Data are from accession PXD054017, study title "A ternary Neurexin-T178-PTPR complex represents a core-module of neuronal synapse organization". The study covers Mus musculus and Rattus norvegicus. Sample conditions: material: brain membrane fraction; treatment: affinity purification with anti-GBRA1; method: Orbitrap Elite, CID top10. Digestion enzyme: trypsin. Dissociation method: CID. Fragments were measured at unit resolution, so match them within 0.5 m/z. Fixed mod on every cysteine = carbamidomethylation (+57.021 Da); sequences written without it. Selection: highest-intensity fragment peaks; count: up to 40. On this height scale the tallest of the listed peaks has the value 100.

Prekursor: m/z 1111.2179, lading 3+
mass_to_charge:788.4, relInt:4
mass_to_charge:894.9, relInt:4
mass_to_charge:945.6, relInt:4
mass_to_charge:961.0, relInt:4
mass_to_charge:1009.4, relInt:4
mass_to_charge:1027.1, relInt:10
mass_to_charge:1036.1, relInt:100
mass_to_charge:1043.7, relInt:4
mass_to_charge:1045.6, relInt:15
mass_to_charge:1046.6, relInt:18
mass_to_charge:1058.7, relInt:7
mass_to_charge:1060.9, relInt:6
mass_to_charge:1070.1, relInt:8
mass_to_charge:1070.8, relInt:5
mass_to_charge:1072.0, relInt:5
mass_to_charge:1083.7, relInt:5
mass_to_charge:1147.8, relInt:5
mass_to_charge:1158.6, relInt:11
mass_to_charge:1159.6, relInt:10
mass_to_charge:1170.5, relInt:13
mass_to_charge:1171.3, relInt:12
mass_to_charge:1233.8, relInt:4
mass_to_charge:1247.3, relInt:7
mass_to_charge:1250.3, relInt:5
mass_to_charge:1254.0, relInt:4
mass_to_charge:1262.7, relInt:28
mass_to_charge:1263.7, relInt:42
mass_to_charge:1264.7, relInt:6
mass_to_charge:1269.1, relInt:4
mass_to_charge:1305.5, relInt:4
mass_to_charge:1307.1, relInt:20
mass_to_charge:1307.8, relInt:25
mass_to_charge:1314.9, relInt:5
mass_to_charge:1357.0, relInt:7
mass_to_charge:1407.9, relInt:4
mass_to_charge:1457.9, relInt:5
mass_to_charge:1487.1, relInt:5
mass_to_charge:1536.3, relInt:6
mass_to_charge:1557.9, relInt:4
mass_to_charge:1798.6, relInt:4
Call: DFVGTTVSSVLRPGGDVSGWGVLPCPVAHT(-h2o)QGP (35%)
Neutral mass: 3330.632 Da
Annotation:
mass_to_charge:788.4, relInt:4, ion:y8
mass_to_charge:894.9, relInt:4, ion:?
mass_to_charge:945.6, relInt:4, ion:?
mass_to_charge:961.0, relInt:4, ion:?
mass_to_charge:1009.4, relInt:4, ion:b20++
mass_to_charge:1027.1, relInt:10, ion:?
mass_to_charge:1036.1, relInt:100, ion:?
mass_to_charge:1043.7, relInt:4, ion:?
mass_to_charge:1045.6, relInt:15, ion:y10
mass_to_charge:1046.6, relInt:18, ion:?
mass_to_charge:1058.7, relInt:7, ion:?
mass_to_charge:1060.9, relInt:6, ion:?
mass_to_charge:1070.1, relInt:8, ion:?
mass_to_charge:1070.8, relInt:5, ion:?
mass_to_charge:1072.0, relInt:5, ion:?
mass_to_charge:1083.7, relInt:5, ion:?
mass_to_charge:1147.8, relInt:5, ion:?
mass_to_charge:1158.6, relInt:11, ion:y11
mass_to_charge:1159.6, relInt:10, ion:?
mass_to_charge:1170.5, relInt:13, ion:y23++
mass_to_charge:1171.3, relInt:12, ion:?
mass_to_charge:1233.8, relInt:4, ion:?
mass_to_charge:1247.3, relInt:7, ion:?
mass_to_charge:1250.3, relInt:5, ion:?
mass_to_charge:1254.0, relInt:4, ion:?
mass_to_charge:1262.7, relInt:28, ion:b12
mass_to_charge:1263.7, relInt:42, ion:?
mass_to_charge:1264.7, relInt:6, ion:?
mass_to_charge:1269.1, relInt:4, ion:?
mass_to_charge:1305.5, relInt:4, ion:?
mass_to_charge:1307.1, relInt:20, ion:y26++
mass_to_charge:1307.8, relInt:25, ion:?
mass_to_charge:1314.9, relInt:5, ion:y13
mass_to_charge:1357.0, relInt:7, ion:?
mass_to_charge:1407.9, relInt:4, ion:?
mass_to_charge:1457.9, relInt:5, ion:?
mass_to_charge:1487.1, relInt:5, ion:?
mass_to_charge:1536.3, relInt:6, ion:?
mass_to_charge:1557.9, relInt:4, ion:y15
mass_to_charge:1798.6, relInt:4, ion:?